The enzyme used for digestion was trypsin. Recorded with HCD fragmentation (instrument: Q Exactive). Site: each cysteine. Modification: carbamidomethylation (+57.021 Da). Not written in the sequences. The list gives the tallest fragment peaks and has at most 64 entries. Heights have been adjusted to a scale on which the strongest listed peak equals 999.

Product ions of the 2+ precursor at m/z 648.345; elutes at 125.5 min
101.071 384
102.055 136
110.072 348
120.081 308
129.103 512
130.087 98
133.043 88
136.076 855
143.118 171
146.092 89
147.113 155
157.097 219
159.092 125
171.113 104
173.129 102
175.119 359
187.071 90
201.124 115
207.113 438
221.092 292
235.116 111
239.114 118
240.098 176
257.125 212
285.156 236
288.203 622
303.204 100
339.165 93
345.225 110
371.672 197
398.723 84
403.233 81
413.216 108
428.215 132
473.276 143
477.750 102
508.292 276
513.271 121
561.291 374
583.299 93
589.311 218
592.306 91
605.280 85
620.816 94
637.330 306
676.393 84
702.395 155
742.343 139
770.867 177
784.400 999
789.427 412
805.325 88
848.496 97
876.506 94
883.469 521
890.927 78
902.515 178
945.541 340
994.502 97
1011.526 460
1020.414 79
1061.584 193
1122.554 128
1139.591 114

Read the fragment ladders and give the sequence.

The precursor ion at m/z 648.345 carries charge 2+, so its neutral mass is 1294.675 Da.

y series, C-terminal end first, starting from the mass of water plus a proton (19.018):
y1 175.119: +156.101 = R
y3 345.225: +170.106 = possibly A + V, or G + L/I (order not shown)
y4 508.292: +163.067 = Y
y5 637.330: +129.038 = E
y6 784.400: +147.070 = F
y7 883.469: +99.069 = V
y8 1011.526: +128.057 = Q
y9 1139.591: +128.065 = Q
Between the last y ion and the whole peptide (MH+): 156.09 = possibly R, or G + V (order not shown)

b ladder as read from the N-terminus, with a proton (1.007) as the base:
b ion 157.097: +156.090 = possibly R, or G + V (order not shown)
b ion 285.156: +128.059 = Q
b ion 413.216: +128.060 = Q

Together the steps give [156.090]QQVFEY[170.106]R, with each open stretch written as its mass.

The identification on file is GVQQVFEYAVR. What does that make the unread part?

156.090 = GV (calculated 156.090)
170.106 = AV (calculated 170.106)
Calculated mass 1294.667 Da; observed 1294.675 Da.

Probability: 90%
Assignments:
784.400 y6
136.076 imm(Y)
883.469 y7
129.103 a2
1011.526 y8
101.071 imm(Q)
561.291 y9-H2O^2+
175.119 y1
120.081 imm(F)
637.330 y5
508.292 y4
285.156 b3
157.097 b2
257.125 internal QQ
143.118 internal AV-CO
102.055 imm(E)
1122.554 y9-NH3
1139.591 y9
345.225 y3
413.216 b4
171.113 internal AV
994.502 y8-NH3